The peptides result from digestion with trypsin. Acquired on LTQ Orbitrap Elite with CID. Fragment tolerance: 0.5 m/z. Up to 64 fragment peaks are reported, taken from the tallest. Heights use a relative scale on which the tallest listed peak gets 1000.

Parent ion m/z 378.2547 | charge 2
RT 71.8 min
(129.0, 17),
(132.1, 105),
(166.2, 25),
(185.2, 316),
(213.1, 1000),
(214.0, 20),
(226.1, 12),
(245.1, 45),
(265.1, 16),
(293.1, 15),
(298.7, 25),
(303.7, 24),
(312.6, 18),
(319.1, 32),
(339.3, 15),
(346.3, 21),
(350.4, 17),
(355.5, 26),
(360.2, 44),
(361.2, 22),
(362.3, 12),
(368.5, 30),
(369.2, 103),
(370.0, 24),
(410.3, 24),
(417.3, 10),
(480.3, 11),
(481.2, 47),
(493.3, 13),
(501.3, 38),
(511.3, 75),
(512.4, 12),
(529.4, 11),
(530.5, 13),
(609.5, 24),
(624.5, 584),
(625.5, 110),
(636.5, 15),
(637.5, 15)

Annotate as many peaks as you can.
m/z 132.1: y1
m/z 245.1: y2
m/z 346.3: y3
m/z 410.3: b4
m/z 511.3: b5
m/z 624.5: b6
m/z 609.5: y6-18
m/z 369.2: parent-18^2+
m/z 625.5: b6 isotope

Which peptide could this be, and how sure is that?
KPLATIL
Conf.: 0.99